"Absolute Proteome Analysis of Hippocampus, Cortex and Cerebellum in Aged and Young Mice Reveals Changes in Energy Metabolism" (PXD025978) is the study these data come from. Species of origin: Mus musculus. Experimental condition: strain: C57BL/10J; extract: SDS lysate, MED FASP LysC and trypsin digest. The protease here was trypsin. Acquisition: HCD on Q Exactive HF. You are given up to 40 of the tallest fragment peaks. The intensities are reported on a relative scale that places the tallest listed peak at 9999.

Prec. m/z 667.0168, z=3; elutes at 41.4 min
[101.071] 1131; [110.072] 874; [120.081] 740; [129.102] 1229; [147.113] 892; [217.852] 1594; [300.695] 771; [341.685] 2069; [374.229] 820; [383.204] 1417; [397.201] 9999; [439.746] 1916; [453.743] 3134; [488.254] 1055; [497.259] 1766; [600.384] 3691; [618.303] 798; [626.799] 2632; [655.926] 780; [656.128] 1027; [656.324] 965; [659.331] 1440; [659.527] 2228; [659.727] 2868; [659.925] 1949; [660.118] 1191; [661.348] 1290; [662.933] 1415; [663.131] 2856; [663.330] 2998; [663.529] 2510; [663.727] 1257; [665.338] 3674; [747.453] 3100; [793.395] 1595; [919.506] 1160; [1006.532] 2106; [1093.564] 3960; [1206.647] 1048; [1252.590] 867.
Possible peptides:
1) IEREHQISSGDFPSLRK: 99%
Chemical formula: C86H139N27O28 | Monoisotopic mass: 1998.0283 Da | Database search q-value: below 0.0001 | Protein match: EH domain-containing protein 1 (Ehd1, Q9WVK4) | Protein positions: 342-358 | Precursor neutral mass: 1998.029 Da | Residues the ladder does not order: I1-H5, G10-D11, P13-R16
Matched peaks:
b6^2 397.201
y10 1093.564
y5 600.384
b5 665.338
b7^2 453.743
y6 747.453
b11^2 626.799
y9 1006.532
b8^2 497.259
b6 793.395
precursor-NH3^3 661.348
y1-H2O 129.102
y8 919.506
immonium Q 101.071
b8-H2O^2 488.254
y11 1206.647
y1 147.113
immonium H 110.072
b11 1252.590
y6^2 374.229
y5^2 300.695
immonium F 120.081